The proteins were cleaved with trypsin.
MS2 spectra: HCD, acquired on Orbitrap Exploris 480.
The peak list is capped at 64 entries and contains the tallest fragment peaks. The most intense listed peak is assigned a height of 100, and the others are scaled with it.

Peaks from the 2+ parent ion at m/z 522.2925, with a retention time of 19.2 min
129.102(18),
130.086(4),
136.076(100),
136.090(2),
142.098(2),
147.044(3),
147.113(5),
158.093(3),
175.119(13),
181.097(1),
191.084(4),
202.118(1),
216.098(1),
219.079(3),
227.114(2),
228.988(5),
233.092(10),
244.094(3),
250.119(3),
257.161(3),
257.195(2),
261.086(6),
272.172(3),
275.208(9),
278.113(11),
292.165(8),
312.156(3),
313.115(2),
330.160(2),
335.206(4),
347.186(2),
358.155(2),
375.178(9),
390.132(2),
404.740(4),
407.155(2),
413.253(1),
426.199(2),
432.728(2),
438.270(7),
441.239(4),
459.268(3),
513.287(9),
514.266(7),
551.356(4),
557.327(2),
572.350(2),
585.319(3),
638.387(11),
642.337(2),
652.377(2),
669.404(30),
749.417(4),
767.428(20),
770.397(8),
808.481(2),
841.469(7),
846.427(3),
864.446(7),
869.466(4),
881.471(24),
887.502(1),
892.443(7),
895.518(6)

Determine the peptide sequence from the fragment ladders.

Precursor (2+) at m/z 522.2925: neutral mass 1042.570 Da.

y-ion ladder, read starting at the C-terminus, from H2O plus a proton (19.018):
y1 175.119: +156.101 = R
y 459.268: +284.149 = possibly Q + R (order not shown)
y 572.350: +113.082 = L/I
y 669.404: +97.054 = P
Between the last y ion and the whole peptide (MH+): 374.17 = a stretch of undetermined residues

b-ion ladder, read starting at the N-terminus, from a single proton (1.007):
b2 219.079: +218.072 = possibly A + M(+15.99), or M + S (order not shown)
b3 375.178: +156.099 = R
b5 585.319: +210.141 = possibly L/I + P (order not shown)
b6 642.337: +57.018 = G
b7 770.397: +128.060 = Q
b8 869.466: +99.069 = V
Remaining mass between the last b ion and MH+ - H2O: 156.10 = R

Sequence with mass gaps: <gap 218.072>RPLGQVR. L is written for L/I.

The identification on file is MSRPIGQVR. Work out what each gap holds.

Gap 218.072 -> MS (218.073)
Whole peptide: calculated 1042.571 Da, measured 1042.570.

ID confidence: confident
Peak labels: 158.09 = y1-NH3; 175.12 = y1; 191.08 = a2; 219.08 = b2; 257.16 = y2-NH3; 335.21 = y6^2+; 347.19 = a3; 358.16 = b3-NH3; 375.18 = b3; 404.74 = y7-NH3^2+; 413.25 = y7^2+; 459.27 = y4; 513.29 = precursor-H2O^2+; 572.35 = y5; 585.32 = b5; 642.34 = b6; 652.38 = y6-NH3; 669.40 = y6; 770.40 = b7; 808.48 = y7-NH3; 841.47 = a8; 869.47 = b8; 895.52 = y8-NH3